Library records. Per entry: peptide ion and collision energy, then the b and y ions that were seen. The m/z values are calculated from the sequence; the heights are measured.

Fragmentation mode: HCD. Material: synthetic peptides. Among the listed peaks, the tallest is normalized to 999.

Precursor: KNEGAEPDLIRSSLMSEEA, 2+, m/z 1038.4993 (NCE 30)
243.145: 284 "b2"
372.188: 273 "b3"
435.172: 90 "y4"
500.246: 330 "b5"
629.289: 999 "b6"
755.897: 131 "b14 2+"
821.417: 622 "b15 2+"
841.369: 318 "b8"
864.933: 258 "b16 2+"
929.454: 589 "b17 2+"
974.452: 238 "y18 2+"
993.975: 904 "b18 2+"
1009.462: 264 "y9"
1067.537: 128 "b10"
1122.546: 120 "y10"
1235.630: 562 "y11"
1447.710: 916 "y13"

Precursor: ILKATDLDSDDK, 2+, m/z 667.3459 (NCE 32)
147.113: 115 "y1"
227.175: 152 "b2"
262.140: 360 "y2"
355.270: 44 "b3"
377.167: 59 "y3"
426.307: 194 "b4"
464.199: 277 "y4"
527.355: 24 "b5"
554.262: 900 "y10 2+"
579.226: 129 "y5"
610.804: 261 "y11 2+"
642.382: 51 "b6"
692.310: 237 "y6"
755.466: 14 "b7"
807.337: 173 "y7"
870.493: 38 "b8"
908.384: 524 "y8"
979.421: 999 "y9"
1072.552: 49 "b10"
1107.516: 538 "y10"
1187.579: 24 "b11"
1220.600: 60 "y11"

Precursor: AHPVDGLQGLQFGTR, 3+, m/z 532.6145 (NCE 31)
175.119: 229 "y1"
209.103: 999 "b2"
333.188: 237 "y3"
345.682: 64 "b7 2+"
405.224: 42 "b4"
409.711: 106 "b8 2+"
438.222: 133 "b9 2+"
453.743: 33 "y8 2+"
480.257: 616 "y4"
577.273: 512 "b6"
608.315: 658 "y5"
690.357: 443 "b7"
721.399: 77 "y6"
778.421: 401 "y7"
818.416: 125 "b8"
875.437: 576 "b9"
906.479: 103 "y8"
988.521: 120 "b10"
1116.580: 43 "b11"

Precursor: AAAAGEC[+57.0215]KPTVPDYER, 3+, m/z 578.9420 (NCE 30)
143.081: 600 "b2"
175.119: 56 "y1"
214.119: 436 "b3"
285.156: 87 "b4"
340.156: 578 "y5 2+"
342.177: 13 "b5"
467.225: 255 "y3"
471.220: 33 "b6"
488.740: 16 "y8 2+"
552.788: 56 "y9 2+"
582.252: 111 "y4"
632.803: 156 "y10 2+"
679.305: 999 "y5"
697.324: 65 "y11 2+"
725.835: 587 "y12 2+"
761.354: 531 "y13 2+"
778.373: 48 "y6"
796.872: 666 "y14 2+"
832.391: 94 "y15 2+"
879.421: 63 "y7"
957.446: 51 "b10"
976.473: 910 "y8"
1056.514: 66 "b11"
1104.568: 53 "y9"
1264.599: 14 "y10"

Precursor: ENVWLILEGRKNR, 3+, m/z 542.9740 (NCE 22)
175.119: 5 "y1"
244.093: 225 "b2"
315.693: 55 "y5 2+"
343.161: 127 "b3"
380.215: 74 "y6 2+"
417.257: 2 "y3"
436.757: 306 "y7 2+"
493.299: 675 "y8 2+"
529.241: 26 "b4"
549.841: 999 "y9 2+"
630.379: 2 "y5"
642.325: 15 "b5"
642.880: 987 "y10 2+"
692.415: 305 "y11 2+"
726.902: 2 "b12 2+"
749.436: 33 "y12 2+"
755.409: 22 "b6"
868.493: 2 "b7"